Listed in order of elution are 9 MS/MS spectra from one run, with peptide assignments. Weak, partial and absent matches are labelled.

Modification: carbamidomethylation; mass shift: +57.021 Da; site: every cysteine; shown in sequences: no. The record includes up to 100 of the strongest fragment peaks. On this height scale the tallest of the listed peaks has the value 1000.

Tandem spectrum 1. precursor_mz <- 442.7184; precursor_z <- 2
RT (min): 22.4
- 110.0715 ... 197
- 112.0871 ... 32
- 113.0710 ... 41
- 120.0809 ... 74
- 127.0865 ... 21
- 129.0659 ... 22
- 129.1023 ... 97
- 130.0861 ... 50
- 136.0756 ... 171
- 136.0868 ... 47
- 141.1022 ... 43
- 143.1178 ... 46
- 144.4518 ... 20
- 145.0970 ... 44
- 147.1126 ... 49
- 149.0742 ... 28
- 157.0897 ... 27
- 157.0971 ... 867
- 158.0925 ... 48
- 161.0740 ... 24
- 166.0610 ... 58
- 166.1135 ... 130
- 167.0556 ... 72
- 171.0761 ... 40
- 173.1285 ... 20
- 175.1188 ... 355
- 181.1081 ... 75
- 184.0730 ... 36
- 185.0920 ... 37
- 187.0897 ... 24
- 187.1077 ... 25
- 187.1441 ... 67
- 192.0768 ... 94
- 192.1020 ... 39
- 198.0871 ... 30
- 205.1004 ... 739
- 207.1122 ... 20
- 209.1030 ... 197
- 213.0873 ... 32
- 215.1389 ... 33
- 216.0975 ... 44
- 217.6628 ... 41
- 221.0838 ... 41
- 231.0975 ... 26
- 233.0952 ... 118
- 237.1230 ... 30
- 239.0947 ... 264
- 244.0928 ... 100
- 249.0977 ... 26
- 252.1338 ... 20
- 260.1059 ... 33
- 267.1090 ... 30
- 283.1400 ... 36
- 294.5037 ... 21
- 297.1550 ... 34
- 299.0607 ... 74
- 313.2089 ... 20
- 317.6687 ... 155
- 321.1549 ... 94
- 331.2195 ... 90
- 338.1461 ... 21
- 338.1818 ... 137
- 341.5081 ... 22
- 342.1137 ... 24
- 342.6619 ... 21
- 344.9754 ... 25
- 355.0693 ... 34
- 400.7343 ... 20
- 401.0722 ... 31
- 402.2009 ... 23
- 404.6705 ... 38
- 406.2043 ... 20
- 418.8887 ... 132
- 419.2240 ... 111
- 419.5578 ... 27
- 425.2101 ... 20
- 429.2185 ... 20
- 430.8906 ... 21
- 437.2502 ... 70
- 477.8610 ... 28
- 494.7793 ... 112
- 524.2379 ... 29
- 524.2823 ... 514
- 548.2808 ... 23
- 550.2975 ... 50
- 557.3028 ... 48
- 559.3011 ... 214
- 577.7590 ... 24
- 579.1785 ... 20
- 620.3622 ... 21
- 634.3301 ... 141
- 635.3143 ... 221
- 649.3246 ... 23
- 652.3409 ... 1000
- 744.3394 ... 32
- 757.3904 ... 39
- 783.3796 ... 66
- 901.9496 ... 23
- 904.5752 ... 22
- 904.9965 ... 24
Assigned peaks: y1 +R 175.1188; y2 +Y 338.1818; y3 +V 437.2502; y4 +S 524.2823; y5 +Q 652.3409; y6 +M 783.3796; b2 +TM 233.0952; y1-NH3 158.0925; y2-NH3 321.1549; y5-H2O 634.3301; y5-NH3 635.3143; y5-H2O^2 317.6687; a2 205.1004; internal-SV 187.1077; internal-QS-H2O 198.0871; internal-QS 216.0975; internal-MQ 260.1059; R-NH3 immonium 112.0871; Y immonium 136.0756
Putative peptide: TMQSVYR
Posterior probability: 99%
Elemental formula: C37H61N11O12S; Theoretical neutral mass: 883.4222 Da; Backbone bonds with an ion: 6 of 6; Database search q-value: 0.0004; Stretches of unproven order: none

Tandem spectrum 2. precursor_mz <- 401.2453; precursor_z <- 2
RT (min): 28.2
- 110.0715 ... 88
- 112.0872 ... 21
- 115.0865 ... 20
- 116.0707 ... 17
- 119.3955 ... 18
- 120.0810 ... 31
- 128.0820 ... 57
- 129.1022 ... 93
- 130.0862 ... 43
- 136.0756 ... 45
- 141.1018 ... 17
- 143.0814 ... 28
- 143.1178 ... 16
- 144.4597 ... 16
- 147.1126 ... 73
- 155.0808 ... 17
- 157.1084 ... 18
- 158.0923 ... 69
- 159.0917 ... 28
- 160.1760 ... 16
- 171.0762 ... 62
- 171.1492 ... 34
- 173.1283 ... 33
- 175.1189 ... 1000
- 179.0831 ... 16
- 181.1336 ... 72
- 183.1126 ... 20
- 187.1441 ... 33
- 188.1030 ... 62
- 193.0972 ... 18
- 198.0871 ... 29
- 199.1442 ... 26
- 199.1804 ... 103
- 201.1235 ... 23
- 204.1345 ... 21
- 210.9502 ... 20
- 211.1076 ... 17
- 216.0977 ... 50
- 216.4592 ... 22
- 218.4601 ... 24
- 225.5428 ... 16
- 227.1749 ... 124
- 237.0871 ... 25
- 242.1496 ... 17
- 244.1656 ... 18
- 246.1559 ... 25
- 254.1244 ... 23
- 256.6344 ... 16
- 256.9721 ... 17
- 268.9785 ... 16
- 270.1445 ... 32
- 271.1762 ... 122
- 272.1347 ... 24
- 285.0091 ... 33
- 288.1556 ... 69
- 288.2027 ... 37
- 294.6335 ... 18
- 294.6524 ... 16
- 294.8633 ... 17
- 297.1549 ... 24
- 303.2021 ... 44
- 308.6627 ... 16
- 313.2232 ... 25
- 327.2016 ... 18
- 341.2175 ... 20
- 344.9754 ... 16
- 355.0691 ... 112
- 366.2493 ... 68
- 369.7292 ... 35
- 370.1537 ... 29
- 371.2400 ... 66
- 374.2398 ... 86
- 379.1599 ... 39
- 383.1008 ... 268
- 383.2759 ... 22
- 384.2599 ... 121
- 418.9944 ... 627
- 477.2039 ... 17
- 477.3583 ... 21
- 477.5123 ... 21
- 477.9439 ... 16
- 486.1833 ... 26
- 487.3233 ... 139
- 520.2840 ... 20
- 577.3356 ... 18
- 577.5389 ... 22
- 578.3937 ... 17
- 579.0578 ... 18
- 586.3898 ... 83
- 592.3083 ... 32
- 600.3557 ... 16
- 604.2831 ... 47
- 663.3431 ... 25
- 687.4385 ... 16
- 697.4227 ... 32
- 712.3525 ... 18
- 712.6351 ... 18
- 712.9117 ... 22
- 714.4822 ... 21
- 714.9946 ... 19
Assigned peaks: y1 +K 147.1126; y3 +GV 303.2021; y4 +A 374.2398; y5 +L 487.3233; y5^2 244.1656; y6 +V 586.3898; y7 +T 687.4385; b2 +NT 216.0977; y1-H2O 129.1022; y1-NH3 130.0862; b2-H2O 198.0871; b3-H2O 297.1549; a2 188.1030
Putative peptide: NTVLAGVK
Posterior probability: 90%
Elemental formula: C35H64N10O11; Theoretical neutral mass: 800.4756 Da; Backbone bonds with an ion: 6 of 7; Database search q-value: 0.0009; Stretches of unproven order: G6-V7

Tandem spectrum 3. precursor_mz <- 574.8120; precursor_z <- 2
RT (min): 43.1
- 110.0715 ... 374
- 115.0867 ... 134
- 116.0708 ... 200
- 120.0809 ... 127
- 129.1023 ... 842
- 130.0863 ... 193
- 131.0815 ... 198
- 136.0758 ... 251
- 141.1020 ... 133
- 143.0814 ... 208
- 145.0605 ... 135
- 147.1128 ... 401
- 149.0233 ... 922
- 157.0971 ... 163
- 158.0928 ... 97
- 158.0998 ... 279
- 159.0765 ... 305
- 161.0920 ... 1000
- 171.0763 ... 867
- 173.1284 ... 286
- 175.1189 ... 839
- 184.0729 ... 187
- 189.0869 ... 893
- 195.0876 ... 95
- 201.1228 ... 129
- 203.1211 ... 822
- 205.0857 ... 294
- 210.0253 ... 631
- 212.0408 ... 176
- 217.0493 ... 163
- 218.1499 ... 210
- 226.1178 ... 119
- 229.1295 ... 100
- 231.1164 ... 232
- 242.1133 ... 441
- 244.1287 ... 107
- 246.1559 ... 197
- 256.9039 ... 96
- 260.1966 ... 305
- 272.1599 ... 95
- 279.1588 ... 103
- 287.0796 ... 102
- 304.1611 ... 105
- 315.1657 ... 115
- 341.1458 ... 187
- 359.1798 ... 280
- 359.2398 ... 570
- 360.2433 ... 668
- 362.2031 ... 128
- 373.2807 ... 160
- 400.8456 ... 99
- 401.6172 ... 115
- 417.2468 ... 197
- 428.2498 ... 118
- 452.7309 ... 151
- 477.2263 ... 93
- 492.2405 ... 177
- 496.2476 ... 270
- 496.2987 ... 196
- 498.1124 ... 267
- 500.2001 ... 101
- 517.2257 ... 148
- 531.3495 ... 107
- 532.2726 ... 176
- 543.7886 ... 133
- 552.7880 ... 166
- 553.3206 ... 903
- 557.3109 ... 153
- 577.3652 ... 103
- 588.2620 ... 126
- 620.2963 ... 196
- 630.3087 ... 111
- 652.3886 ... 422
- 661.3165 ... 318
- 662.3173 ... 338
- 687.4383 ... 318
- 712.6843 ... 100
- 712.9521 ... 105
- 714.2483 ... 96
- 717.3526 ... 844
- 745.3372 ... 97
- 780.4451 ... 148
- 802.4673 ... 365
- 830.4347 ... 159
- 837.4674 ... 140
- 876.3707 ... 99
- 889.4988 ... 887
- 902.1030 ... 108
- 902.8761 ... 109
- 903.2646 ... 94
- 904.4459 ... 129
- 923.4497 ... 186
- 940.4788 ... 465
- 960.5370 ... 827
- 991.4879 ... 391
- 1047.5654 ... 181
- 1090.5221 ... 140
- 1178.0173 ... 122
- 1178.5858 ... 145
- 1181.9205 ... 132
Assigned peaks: y1 +K 147.1128; y2 +L 260.1966; y3 +I 373.2807; y6 +SNL 687.4383; y7 +D 802.4673; y8 +S 889.4988; y9 +A 960.5370; y10 +S 1047.5654; b2 +TS 189.0869; y1-H2O 129.1023; y1-NH3 130.0863; b2-H2O 171.0763; b3-H2O 242.1133; a2 161.0920; internal-SNL 315.1657; internal-SNLI 428.2498
Putative peptide: TSASDSNLILK
Posterior probability: 99%
Elemental formula: C48H85N13O19; Theoretical neutral mass: 1147.6085 Da; Backbone bonds with an ion: 8 of 10; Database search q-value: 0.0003; Stretches of unproven order: S6-L8

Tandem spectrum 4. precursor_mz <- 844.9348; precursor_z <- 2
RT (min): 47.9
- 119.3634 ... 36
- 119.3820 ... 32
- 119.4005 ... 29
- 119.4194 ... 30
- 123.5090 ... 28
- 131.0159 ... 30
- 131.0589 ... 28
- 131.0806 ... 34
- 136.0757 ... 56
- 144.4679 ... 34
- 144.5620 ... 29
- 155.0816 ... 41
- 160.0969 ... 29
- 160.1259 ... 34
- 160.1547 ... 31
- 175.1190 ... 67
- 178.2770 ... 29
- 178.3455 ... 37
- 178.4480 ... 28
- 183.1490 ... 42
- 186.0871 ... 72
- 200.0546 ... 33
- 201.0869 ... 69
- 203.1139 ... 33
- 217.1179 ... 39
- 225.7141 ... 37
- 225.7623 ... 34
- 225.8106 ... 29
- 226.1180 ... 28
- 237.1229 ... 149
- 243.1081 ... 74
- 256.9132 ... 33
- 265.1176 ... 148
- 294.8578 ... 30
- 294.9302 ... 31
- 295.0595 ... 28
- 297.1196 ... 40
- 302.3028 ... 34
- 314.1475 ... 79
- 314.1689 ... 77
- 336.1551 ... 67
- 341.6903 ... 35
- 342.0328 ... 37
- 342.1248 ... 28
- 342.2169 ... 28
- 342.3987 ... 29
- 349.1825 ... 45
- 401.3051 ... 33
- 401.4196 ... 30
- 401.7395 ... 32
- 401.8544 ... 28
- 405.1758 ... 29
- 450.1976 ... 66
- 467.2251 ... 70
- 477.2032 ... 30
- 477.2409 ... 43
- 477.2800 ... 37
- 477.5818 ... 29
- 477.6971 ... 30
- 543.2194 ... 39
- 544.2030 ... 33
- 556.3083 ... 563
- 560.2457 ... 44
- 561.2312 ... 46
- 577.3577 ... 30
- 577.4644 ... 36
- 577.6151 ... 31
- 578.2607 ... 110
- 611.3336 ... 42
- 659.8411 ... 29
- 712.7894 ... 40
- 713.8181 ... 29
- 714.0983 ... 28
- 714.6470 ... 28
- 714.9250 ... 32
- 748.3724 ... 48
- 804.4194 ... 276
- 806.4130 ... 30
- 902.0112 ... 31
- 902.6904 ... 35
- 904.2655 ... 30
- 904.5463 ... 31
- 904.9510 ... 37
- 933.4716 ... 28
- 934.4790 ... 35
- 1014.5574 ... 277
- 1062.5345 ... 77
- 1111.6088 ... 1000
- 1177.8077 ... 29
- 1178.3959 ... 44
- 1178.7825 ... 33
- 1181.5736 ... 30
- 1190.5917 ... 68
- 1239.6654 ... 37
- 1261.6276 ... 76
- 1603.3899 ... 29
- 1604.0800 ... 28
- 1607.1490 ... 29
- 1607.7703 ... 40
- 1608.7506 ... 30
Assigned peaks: y1 +R 175.1190; y8 804.4194; y10 +PL 1014.5574; y11 +P 1111.6088; y11^2 556.3083; y12 +Q 1239.6654; b2 +TY 265.1176; b3 +A 336.1551; b4 +N 450.1976; b5 +Q 578.2607; y12-H2O^2 611.3336; b5-H2O 560.2457; b5-NH3 561.2312; a2 237.1229; internal-AN 186.0871; internal-QP 226.1180; internal-NQ 243.1081; internal-ANQ 314.1475; Y immonium 136.0757
Putative peptide: TYANQPPLPTTSTAAR
Posterior probability: 90%
Elemental formula: C73H117N21O25; Theoretical neutral mass: 1687.8529 Da; Backbone bonds with an ion: 7 of 15; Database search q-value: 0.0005; Stretches of unproven order: T1-Y2, P7-L8, P9-A15

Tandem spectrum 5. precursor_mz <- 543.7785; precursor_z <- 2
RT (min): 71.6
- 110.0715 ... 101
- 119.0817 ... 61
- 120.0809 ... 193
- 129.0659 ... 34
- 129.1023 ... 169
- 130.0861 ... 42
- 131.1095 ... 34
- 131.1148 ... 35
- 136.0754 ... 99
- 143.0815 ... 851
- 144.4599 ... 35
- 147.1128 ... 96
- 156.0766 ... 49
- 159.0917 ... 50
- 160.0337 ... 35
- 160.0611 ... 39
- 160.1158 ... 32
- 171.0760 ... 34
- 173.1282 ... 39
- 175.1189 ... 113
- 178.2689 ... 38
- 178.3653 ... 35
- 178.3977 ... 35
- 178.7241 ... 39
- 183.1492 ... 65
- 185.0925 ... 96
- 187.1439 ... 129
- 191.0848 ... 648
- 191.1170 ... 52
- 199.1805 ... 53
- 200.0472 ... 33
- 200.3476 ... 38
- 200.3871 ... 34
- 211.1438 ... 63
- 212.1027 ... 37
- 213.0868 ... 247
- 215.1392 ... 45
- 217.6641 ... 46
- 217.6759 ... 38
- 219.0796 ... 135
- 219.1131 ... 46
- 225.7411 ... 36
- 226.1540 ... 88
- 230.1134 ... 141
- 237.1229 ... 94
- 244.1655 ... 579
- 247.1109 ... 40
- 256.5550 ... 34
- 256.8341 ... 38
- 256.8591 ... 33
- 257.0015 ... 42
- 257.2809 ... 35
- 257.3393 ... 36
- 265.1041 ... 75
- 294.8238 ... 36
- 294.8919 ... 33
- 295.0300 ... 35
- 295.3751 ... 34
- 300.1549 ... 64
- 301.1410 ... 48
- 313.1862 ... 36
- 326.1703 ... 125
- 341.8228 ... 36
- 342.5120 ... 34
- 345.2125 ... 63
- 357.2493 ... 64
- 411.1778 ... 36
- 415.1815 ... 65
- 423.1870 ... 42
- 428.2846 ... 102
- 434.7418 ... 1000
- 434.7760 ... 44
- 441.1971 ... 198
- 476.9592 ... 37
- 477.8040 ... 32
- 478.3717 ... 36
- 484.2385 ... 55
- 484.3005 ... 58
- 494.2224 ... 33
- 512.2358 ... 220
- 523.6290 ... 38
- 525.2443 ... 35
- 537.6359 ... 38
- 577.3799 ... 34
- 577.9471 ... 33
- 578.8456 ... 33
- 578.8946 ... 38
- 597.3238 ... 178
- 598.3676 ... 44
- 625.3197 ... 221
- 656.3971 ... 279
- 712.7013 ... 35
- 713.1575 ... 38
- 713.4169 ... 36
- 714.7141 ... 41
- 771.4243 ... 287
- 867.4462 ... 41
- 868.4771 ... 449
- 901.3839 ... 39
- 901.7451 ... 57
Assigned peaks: y1 +K 147.1128; y2 +P 244.1655; y3 +L 357.2493; y4 +A 428.2846; y6 +LD 656.3971; y7 +D 771.4243; y8 +P 868.4771; y8^2 434.7418; b2 +SM 219.0796; y1-H2O 129.1023; y1-NH3 130.0861; y2-H2O 226.1540; a2 191.0848; internal-LDA 300.1549; internal-PDL 326.1703; internal-DLDA 415.1815; internal-PDLD 441.1971; internal-PDLDA 512.2358; internal-PDLDAL 625.3197
Putative peptide: SMPDLDALPK
Posterior probability: 99%
Elemental formula: C47H79N11O16S; Theoretical neutral mass: 1085.5427 Da; Backbone bonds with an ion: 7 of 9; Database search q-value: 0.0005; Stretches of unproven order: S1-M2, L5-D6

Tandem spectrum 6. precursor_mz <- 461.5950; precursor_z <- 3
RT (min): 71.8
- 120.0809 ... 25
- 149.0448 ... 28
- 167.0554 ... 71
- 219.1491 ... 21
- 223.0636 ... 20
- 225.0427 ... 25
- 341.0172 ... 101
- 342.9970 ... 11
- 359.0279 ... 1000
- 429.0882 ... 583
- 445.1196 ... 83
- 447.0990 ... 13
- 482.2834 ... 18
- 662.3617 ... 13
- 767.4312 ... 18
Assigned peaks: y4 482.2834; y6 +WV 767.4312; a2 219.1491; F immonium 120.0809
Putative peptide: VFVNGVWVGIHR
Posterior probability: 60%

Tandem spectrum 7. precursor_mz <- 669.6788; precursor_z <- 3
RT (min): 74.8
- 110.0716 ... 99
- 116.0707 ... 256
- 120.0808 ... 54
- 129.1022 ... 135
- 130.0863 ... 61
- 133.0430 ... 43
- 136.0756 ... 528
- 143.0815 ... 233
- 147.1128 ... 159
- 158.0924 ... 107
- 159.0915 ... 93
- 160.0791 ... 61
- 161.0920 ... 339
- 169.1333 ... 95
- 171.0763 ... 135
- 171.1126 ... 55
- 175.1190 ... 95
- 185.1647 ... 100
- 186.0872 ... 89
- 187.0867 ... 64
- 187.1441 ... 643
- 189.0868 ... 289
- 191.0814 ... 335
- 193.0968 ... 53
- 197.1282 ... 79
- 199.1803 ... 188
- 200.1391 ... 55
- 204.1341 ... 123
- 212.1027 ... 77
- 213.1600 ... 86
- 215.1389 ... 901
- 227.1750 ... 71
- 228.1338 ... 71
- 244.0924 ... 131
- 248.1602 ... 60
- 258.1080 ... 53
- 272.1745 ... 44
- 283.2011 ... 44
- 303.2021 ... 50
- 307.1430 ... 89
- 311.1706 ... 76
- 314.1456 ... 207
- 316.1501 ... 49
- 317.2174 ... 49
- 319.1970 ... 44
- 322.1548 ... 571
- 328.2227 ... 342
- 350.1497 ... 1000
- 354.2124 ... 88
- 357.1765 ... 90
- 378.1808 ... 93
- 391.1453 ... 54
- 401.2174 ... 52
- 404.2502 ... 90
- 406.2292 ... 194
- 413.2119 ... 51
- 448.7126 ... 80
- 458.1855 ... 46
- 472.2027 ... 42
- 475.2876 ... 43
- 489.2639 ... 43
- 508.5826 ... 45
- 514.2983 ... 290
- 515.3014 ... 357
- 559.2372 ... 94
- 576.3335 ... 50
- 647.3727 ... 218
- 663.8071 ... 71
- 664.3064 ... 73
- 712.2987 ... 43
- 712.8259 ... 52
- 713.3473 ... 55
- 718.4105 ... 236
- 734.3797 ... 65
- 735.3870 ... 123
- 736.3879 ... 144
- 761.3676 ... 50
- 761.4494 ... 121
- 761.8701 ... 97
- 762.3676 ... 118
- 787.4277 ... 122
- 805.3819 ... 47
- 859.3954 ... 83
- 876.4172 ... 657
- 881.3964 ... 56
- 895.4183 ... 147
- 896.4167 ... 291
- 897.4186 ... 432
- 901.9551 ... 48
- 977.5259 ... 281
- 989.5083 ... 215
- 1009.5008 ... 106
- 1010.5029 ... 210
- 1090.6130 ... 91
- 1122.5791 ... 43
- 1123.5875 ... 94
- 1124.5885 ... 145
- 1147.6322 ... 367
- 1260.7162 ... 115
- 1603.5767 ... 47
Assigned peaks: y1 +K 147.1128; y2 +T 248.1602; y3 +A 319.1970; y4 +S 406.2292; y6 +IK(+114.04) 761.4494; y8 +TD 977.5259; y8^2 489.2639; y9 +L 1090.6130; y10 +G 1147.6322; y11 +L 1260.7162; b2 +ST 189.0868; b4 +SD 391.1453; y1-H2O 129.1022; y1-NH3 130.0863; y2-NH3^2 116.0707; b2-H2O 171.0763; b3-H2O 258.1080; a2 161.0920
Putative peptide: STSDLNELGLTDIK(+114.04)SATK
Posterior probability: 99%
Elemental formula: C83H143N23O34; Theoretical neutral mass: 2006.0168 Da; Backbone bonds with an ion: 11 of 17; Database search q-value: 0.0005; Stretches of unproven order: S1-T2, S3-D4, L5-E7, T11-D12, I13-K14

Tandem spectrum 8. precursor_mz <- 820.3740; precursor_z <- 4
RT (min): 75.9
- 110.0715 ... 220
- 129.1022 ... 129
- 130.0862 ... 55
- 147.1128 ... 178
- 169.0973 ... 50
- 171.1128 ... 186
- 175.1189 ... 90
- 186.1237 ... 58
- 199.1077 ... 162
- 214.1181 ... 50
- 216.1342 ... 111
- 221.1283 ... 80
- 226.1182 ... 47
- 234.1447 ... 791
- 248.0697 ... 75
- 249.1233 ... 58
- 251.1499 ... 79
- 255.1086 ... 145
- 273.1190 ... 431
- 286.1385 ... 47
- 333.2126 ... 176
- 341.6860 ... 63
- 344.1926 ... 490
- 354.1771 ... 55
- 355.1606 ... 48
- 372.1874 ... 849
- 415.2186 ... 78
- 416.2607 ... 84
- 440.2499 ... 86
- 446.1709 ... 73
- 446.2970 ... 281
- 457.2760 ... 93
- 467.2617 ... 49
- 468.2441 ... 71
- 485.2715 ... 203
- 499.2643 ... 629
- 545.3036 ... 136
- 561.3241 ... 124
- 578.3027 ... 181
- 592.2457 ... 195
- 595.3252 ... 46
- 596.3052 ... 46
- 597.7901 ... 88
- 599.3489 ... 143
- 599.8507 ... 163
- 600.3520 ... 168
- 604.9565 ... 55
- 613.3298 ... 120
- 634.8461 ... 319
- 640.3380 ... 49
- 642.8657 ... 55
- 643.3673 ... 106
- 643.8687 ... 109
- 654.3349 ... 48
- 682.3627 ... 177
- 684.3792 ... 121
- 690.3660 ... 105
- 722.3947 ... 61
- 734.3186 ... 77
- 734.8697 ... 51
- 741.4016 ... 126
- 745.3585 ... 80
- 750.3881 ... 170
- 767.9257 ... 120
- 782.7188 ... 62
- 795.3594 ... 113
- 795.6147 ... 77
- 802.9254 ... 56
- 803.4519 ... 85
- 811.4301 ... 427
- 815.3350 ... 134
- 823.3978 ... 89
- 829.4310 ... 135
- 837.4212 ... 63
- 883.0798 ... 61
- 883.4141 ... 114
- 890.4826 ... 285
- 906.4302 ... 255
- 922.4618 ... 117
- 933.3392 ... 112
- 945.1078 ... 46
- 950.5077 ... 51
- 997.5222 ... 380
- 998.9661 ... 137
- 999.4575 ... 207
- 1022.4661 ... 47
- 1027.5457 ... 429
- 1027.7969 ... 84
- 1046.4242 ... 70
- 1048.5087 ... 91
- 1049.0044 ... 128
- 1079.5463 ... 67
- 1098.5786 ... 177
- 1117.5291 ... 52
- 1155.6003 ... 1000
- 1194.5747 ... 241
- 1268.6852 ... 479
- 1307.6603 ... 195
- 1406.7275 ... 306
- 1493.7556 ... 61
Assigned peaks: y1 +R 175.1189; y3 +LQ 416.2607; y4 +E 545.3036; y5 +H 682.3627; y5^2 341.6860; y6 +F 829.4310; y6^2 415.2186; y8 +PA 997.5222; y8^2 499.2643; y11^2 +K(+114.04)ND 734.8697; y14^2 +PMD 906.4302; y16^2 +GQ 998.9661; y17^2 +V 1048.5087; y19^3 +IH 782.7188; y22^3 +GED 883.0798; y23^3 +W 945.1078; b2 +TP 199.1077; b3 +S 286.1385; b4 +C 446.1709; b8 933.3392; b9 +I 1046.4242; b10^2 +H 592.2457; b13^2 +VGQ 734.3186; a2 171.1128; internal-PMDK(+114.04)ND 815.3350; H immonium 110.0715; y22^3 iso1 883.4141; y17^2 iso1 1049.0044
Putative peptide: TPSCWGEDIHVGQPMDK(+114.04)NDPAFHELQR
Posterior probability: 99%
Elemental formula: C140H208N42O46S2; Theoretical neutral mass: 3277.4669 Da; Backbone bonds with an ion: 16 of 26; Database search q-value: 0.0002; Stretches of unproven order: T1-P2, G6-D8, G12-Q13, P14-D16, K17-D19, P20-A21, L25-Q26

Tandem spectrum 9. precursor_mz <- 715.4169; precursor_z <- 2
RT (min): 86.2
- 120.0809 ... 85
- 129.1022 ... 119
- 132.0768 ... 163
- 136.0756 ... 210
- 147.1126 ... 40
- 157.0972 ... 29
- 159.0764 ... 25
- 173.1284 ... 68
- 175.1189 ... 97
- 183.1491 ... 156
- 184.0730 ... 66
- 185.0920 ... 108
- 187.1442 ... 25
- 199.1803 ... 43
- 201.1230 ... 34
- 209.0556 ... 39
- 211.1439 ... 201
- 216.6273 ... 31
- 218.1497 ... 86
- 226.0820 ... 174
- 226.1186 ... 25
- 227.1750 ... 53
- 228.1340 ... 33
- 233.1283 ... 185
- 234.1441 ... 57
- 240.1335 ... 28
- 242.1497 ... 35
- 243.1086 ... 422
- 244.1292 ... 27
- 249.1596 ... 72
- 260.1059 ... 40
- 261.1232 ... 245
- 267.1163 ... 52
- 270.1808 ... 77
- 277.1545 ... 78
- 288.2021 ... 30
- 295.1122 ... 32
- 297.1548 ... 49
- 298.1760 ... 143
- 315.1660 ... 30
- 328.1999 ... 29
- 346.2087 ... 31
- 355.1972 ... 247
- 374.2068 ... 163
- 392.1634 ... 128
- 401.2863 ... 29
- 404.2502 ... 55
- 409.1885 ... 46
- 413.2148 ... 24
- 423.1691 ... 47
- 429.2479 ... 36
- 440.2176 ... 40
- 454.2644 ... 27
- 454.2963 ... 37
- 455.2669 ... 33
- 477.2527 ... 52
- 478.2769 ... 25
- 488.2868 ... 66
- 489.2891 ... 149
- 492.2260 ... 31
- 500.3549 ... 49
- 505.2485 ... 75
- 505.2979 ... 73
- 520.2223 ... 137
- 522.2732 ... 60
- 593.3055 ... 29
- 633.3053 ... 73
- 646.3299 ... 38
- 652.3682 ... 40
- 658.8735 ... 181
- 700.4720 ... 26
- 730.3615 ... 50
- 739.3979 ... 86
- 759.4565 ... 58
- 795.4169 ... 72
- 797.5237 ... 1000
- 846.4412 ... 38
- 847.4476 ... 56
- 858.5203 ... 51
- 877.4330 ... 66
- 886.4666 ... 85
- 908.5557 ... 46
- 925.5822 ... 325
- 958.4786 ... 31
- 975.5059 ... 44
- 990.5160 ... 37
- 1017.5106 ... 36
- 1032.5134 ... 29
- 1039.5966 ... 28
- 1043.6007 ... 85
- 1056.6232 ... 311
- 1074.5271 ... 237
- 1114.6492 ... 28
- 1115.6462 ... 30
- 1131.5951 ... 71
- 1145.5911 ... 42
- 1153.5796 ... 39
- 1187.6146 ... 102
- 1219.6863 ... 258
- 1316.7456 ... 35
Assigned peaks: y1 +R 175.1189; y2 +L 288.2021; y3 +L 401.2863; y4 +V 500.3549; y6 +TV 700.4720; y7 +P 797.5237; y8 +Q 925.5822; y9 +M 1056.6232; y10 +Y 1219.6863; y11 +P 1316.7456; y11^2 658.8735; b2 +LP 211.1439; b3 +Y 374.2068; b4 +M 505.2485; b5 +Q 633.3053; b6 +P 730.3615; y8-NH3 908.5557; y9-NH3 1039.5966; a2 183.1491; a3 346.2087; a4 477.2527; internal-PTV 298.1760; internal-PYM 392.1634; internal-YMQ 423.1691; internal-PYMQ 520.2223; Y immonium 136.0756
Putative peptide: LPYMQPTVVLLR
Posterior probability: 99%
Elemental formula: C67H112N16O16S; Theoretical neutral mass: 1428.8163 Da; Backbone bonds with an ion: 10 of 11; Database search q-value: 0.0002; Stretches of unproven order: T7-V8
Likely also present: IYYIFHDVFGR (2+, m/z 715.37): b2 277.1545; b3 440.2176; y4 478.2769; y5 593.3055; y7 877.4330; y8 990.5160; y9 1153.5796

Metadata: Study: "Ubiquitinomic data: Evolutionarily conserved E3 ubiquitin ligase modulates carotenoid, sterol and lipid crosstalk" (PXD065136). Sample species: Phaffia rhodozyma. Recorded for this sample: strain: CBS 6938; material: cells; time: 12 h culture; extract: K-ε-GG ubiquitin remnant peptide enrichment. Protease: trypsin. The fragmentation method was HCD, and the measurements were made on Q Exactive HF-X.